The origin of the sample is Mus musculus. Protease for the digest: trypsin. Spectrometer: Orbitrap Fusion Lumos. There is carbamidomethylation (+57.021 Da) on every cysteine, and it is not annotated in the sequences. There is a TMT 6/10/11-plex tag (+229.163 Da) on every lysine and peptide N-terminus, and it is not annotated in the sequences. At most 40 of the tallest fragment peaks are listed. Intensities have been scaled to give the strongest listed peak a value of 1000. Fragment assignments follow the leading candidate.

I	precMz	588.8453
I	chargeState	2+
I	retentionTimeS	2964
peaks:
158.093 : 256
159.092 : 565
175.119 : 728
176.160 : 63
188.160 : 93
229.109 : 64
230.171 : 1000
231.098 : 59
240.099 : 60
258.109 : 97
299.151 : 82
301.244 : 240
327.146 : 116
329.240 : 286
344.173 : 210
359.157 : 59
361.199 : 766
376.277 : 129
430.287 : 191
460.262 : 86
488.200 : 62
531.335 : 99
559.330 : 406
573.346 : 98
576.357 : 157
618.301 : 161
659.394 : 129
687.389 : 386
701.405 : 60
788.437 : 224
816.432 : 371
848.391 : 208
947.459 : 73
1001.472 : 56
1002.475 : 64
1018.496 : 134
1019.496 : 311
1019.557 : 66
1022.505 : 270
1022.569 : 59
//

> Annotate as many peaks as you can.
175.119: y1 +R | 460.262: b2 +TE | 573.346: b3 +L | 701.405: b4 +Q | 788.437: b5 +S | 158.093: y1-NH3 | 230.171: tag ion

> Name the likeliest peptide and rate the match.
TELQSTLR
Confidence: 99%
Likely co-fragmented peptide: VTEQEWR, 2+, precursor 588.82. Ions: 361.199: y2 | 430.287: b2 | 559.330: b3 | 618.301: y4 | 687.389: b4 | 816.432: b5 | 848.391: y6